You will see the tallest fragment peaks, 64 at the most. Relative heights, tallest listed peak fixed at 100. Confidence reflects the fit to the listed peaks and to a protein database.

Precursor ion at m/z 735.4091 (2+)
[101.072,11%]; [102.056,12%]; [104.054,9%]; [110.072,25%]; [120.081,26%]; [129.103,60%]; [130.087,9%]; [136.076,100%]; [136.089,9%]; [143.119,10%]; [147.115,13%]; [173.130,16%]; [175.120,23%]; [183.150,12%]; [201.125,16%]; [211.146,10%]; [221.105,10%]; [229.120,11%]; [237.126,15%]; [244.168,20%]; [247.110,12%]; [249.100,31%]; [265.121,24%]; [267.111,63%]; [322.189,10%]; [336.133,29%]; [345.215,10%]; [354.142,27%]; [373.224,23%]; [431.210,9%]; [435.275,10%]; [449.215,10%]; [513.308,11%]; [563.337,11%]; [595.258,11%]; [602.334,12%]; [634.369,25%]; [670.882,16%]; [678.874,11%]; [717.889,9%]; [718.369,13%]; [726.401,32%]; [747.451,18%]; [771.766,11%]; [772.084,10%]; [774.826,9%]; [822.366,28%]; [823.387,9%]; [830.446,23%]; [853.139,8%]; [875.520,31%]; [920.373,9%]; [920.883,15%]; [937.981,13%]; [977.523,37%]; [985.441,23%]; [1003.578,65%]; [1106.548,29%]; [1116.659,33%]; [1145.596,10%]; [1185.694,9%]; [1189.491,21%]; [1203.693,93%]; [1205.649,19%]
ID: EHSIQQLAQLFR
P(correct): 90%
Modified residues: none
Chemical formula: C65H104N20O19
Theoretical neutral mass: 1468.7787 Da
Error: +17.0 ppm
Share of listed intensity explained: 48%
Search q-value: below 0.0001
From protein: NAD dependent epimerase/dehydratase family (DEACI_2861, A0A8S0W423)
Location: 241-252
Observed mass: 1468.804 Da
Order not fixed by the main ion series: none
Peak labels:
| m/z | ion |
|---|---|
| 101.072 | imm Q |
| 102.056 | a(1) |
| 110.072 | imm H |
| 120.081 | imm F |
| 173.130 | internal SI-CO |
| 175.120 | y(1) |
| 201.125 | internal SI |
| 249.100 | b(2)-H2O |
| 267.111 | b(2) |
| 322.189 | y(2) |
| 336.133 | b(3)-H2O |
| 354.142 | b(3) |
| 435.275 | y(3) |
| 449.215 | b(4)-H2O |
| 563.337 | y(4) |
| 634.369 | y(5) |
| 670.882 | y(11)^2+ |
| 726.401 | p-H2O^2+ |
| 747.451 | y(6) |
| 875.520 | y(7) |
| 1003.578 | y(8) |
| 1116.659 | y(9) |
| 1185.694 | y(10)-H2O |
| 1203.693 | y(10) |

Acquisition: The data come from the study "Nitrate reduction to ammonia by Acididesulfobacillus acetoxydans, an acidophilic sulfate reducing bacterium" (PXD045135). Biological source: Acididesulfobacillus acetoxydans. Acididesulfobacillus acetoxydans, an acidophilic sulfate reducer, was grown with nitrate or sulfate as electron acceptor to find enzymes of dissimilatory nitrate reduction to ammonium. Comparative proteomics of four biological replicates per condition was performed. Sample conditions: strain: DSM 29876; material: cells; medium: anoxic basal medium with glycerol and yeast extract; time: mid-exponential phase; treatment: nitrate as electron acceptor (20 mM nitrate). The protease used was trypsin. Recorded with HCD fragmentation (instrument: Orbitrap Exploris 480).